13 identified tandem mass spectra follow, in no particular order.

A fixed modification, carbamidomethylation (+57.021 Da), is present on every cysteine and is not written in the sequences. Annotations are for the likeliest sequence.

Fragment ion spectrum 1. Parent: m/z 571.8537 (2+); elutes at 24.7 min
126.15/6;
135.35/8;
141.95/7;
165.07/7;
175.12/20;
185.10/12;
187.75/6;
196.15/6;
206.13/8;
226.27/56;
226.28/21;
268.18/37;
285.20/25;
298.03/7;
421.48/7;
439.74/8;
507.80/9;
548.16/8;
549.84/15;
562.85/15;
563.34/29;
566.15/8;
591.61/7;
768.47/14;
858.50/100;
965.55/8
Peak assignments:
y1	175.12
y8	858.50
y9++	507.80
b2	285.20
b7	768.47
b2-NH3	268.18
precursor-H2O++	562.85
precursor-NH3++	563.34
Hits:
* KRPTTIALSR [highly likely, 90%]
Protein match: transketolase (CHLRE_02g080200v5, A8IAN1); Order not shown by the fragments: P3-A7, L8-S9

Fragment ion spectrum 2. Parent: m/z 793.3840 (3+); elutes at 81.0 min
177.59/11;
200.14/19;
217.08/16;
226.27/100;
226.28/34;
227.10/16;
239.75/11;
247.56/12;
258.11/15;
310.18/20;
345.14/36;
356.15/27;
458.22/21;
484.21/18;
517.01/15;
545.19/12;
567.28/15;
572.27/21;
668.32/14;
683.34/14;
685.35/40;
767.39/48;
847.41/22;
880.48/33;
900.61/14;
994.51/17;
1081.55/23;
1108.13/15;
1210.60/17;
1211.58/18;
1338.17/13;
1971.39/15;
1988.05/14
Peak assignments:
y2	310.18
y4	567.28
y6	767.39
y7	880.48
y8	994.51
y9	1081.55
y10	1210.60
y14++	847.41
b2	217.08
b3	345.14
b4	458.22
b5	572.27
b6	685.35
b6-NH3	668.32
PE internal	227.10
EQ internal	258.11
PEE internal	356.15
Hits:
* SEQINLPEEQESNLSLQEYK [almost certain, 99%]
Protein match: DNA-directed RNA polymerase subunit beta'' (rpoC2, Q7PCJ6); Order not shown by the fragments: S1-E2, P7-Q10, S15-L16, Q17-E18, Y19-K20

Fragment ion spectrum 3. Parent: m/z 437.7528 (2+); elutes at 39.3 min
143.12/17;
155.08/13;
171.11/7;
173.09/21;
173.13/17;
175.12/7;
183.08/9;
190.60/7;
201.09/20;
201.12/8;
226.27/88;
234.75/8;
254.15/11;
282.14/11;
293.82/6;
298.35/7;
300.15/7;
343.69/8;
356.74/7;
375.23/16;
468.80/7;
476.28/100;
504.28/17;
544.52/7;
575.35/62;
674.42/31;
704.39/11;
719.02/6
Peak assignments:
y1	175.12
y3	375.23
y4	476.28
y5	575.35
y6	674.42
b2	201.09
b3	300.15
b2-H2O	183.08
b3-H2O	282.14
a2	173.09
AV-CO internal	143.12
AV internal	171.11
VT-CO internal	173.13
VT internal	201.12
Hits:
* EAVVTSLR [almost certain, 99%]
Protein match: glutamate synthase (NADH) (CHLRE_13g592200v5, A0A2K3D151); Order not shown by the fragments: E1-A2, S6-L7

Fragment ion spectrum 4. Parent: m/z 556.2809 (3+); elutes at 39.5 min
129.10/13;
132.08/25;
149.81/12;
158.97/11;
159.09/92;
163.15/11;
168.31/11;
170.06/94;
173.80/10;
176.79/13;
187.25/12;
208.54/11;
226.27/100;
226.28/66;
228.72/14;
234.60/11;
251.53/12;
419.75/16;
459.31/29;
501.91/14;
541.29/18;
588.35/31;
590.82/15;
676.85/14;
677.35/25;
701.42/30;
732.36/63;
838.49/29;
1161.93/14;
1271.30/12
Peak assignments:
y4	459.31
y5	588.35
y6	701.42
y7	838.49
y7++	419.75
y9++	541.29
y10++	590.82
y12++	676.85
y1-H2O	129.10
y13-NH3++	732.36
imm. W	159.09
Hits:
* WQGDVNEHLEGVRK [almost certain, 99%]
Protein match: heme oxygenase (biliverdin-producing) (CHLRE_10g423500v5, A0A2K3D9D4); Order not shown by the fragments: W1-Q2, G3-D4, N6-E7, G11-K14

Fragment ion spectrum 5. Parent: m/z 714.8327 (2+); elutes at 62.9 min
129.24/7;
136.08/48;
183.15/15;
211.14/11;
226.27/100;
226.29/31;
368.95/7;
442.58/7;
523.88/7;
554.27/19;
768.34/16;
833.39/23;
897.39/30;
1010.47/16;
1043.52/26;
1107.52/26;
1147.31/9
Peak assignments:
y6	768.34
y7	897.39
y8	1010.47
y9	1107.52
y9++	554.27
y7-CH4SO	833.39
y9-CH4SO	1043.52
imm. Y	136.08
Hits:
* ASYPIEFM[Oxidation]NNAR [highly likely, 90%]
Protein match: phosphoenolpyruvate carboxykinase (ATP) (CHLRE_02g141400v5, A8J0N7); Order not shown by the fragments: A1-Y3, F7-R12

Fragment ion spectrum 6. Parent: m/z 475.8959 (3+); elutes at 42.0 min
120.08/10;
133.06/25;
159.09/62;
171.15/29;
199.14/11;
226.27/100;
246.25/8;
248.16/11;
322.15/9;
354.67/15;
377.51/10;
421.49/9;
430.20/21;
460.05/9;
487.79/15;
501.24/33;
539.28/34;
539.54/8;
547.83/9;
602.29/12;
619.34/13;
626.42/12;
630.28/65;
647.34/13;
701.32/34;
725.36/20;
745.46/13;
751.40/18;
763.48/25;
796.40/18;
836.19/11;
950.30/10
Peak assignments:
y2	248.16
y4	539.28
y5	725.36
y6	796.40
b4	430.20
b5	501.24
b6	630.28
b7	701.32
y5-NH3++	354.67
a6	602.29
imm. W	159.09
Hits:
* SRADAEAWYQTK [almost certain, 99%]
Order not shown by the fragments: S1-D4, Y9-Q10, T11-K12

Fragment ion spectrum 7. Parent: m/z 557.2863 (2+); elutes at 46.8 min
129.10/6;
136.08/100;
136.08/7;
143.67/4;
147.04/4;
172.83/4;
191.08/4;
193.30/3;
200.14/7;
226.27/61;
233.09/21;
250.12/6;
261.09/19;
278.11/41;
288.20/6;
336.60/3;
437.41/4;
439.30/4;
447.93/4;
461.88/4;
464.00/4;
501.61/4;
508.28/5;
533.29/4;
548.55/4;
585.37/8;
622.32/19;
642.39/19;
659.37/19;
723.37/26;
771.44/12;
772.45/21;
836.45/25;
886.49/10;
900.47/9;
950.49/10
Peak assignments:
y4	508.28
y5	622.32
y6	723.37
y7	836.45
y8	950.49
b2	278.11
y1-H2O	129.10
y6-CH4SO	659.37
y7-CH4SO	772.45
b2-NH3	261.09
a2	250.12
imm. Y	136.08
Hits:
* YNLTNTM[Oxidation]IK [almost certain, 99%]
Order not shown by the fragments: T6-K9

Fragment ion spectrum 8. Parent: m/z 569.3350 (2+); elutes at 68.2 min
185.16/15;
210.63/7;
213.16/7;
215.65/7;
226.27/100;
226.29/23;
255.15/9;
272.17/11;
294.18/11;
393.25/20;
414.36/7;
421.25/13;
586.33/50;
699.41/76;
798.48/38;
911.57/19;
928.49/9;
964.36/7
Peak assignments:
y2	272.17
y5	586.33
y6	699.41
y7	798.48
y8	911.57
y2-NH3	255.15
b4-H2O	421.25
IV-CO internal	185.16
IV internal	213.16
Hits:
* EPIVISNIPR [almost certain, 99%]
Protein match: Isocitrate dehydrogenase [NADP] (CHLRE_04g214500v5, A0A2K3DTT8); Order not shown by the fragments: E1-P2, S6-I8, P9-R10

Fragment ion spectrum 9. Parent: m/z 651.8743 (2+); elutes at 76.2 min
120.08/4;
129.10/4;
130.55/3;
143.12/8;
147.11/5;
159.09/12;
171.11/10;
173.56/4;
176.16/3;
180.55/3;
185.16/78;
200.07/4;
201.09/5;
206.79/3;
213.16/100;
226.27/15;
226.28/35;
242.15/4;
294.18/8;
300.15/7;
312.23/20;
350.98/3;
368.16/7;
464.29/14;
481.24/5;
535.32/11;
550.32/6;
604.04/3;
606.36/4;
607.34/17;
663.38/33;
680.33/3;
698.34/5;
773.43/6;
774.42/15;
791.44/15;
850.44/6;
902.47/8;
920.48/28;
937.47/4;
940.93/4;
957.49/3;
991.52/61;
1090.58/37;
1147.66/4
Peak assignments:
y1	147.11
y2	294.18
y4	464.29
y5	535.32
y6	606.36
y7	663.38
y8	791.44
y9	920.48
y10	991.52
y11	1090.58
b2	213.16
b3	312.23
y1-H2O	129.10
y8-NH3	774.42
y9-H2O	902.47
a2	185.16
VA-CO internal	143.12
VA internal	171.11
AE internal	201.09
AGL internal	242.15
VAE internal	300.15
imm. F	120.08
Hits:
* VLVAEQGAAGLFK [almost certain, 99%]
Protein match: CR057 protein (CHLRE_03g172300v5, Q84X74); Order not shown by the fragments: V1-L2, G10-L11

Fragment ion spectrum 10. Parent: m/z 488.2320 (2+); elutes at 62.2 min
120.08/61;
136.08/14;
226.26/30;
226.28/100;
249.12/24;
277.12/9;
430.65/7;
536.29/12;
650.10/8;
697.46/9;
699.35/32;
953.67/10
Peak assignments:
y6	536.29
y7	699.35
b2	277.12
a2	249.12
imm. F	120.08
imm. Y	136.08
Hits:
* FEYGGFGAK [highly likely, 90%]
Protein match: ubiquitinyl hydrolase 1 (CHLRE_14g629300v5, A0A2K3CYM2); Order not shown by the fragments: F1-E2, G4-K9

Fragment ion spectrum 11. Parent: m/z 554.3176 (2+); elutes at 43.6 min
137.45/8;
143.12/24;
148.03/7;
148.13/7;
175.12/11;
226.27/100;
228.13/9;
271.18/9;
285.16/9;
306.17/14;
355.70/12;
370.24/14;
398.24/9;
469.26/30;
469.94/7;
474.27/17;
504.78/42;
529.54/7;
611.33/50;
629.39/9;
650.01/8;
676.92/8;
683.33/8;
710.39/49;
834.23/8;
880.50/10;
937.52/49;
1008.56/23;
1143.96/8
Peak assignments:
y1	175.12
y4	474.27
y5	611.33
y5++	306.17
y6	710.39
y6++	355.70
y8	880.50
y9	937.52
y9++	469.26
y10	1008.56
y10++	504.78
b3	228.13
b4	285.16
b5	398.24
a2	143.12
a5	370.24
Hits:
* VAGGIVHALDR [almost certain, 99%]
Protein match: Coatomer subunit alpha (CHLRE_13g565850v5, A0A2K3CZA0); Order not shown by the fragments: A8-D10

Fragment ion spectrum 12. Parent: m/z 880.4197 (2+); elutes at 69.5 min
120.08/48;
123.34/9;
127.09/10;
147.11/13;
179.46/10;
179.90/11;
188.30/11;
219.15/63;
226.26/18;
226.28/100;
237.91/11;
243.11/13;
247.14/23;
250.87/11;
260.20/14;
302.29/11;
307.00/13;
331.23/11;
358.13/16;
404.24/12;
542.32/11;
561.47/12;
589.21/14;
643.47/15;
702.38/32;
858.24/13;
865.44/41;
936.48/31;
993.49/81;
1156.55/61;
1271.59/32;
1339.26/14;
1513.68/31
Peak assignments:
y1	147.11
y2	260.20
y3	331.23
y6	702.38
y7	865.44
y8	936.48
y9	993.49
y10	1156.55
y11	1271.59
y14	1513.68
b2	247.14
a2	219.15
NQ internal	243.11
GGQD internal	358.13
imm. F	120.08
Hits:
* VFGGQDYGAYNQEALK [almost certain, 99%]
Protein match: GBF-interacting protein 1 N-terminal domain-containing protein (CHLRE_09g397549v5, A0A2K3DEQ6); Order not shown by the fragments: V1-F2, G3-Q5, N11-E13

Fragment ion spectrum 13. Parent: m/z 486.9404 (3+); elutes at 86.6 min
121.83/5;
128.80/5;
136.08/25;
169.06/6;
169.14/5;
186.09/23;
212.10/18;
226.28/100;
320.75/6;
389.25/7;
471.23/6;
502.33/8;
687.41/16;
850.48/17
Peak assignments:
y3	389.25
y4	502.33
y6	687.41
y7	850.48
b2	186.09
b2-NH3	169.06
PN internal	212.10
imm. Y	136.08
Hits:
* GQVPNIYNALTIR [highly likely, 90%]
Protein match: ATP synthase subunit beta, chloroplastic (atpB, P06541); Order not shown by the fragments: G1-Q2, V3-I6, N8-A9, T11-R13

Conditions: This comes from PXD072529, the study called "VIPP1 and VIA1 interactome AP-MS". Species listed for the study: Synechocystis sp. PCC 6803 and Chlamydomonas reinhardtii. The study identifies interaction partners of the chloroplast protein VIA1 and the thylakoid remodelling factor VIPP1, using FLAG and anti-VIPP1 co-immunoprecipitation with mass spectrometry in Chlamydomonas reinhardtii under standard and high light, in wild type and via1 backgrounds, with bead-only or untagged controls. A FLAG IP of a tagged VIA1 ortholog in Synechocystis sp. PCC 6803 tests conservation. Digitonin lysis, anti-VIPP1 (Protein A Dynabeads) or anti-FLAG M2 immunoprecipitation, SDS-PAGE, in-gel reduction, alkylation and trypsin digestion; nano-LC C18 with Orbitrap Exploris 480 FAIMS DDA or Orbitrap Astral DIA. Experimental condition: extract: co-immunoprecipitation eluate, in-gel trypsin digest. Cleaved with trypsin. Peptide fragmentation: HCD.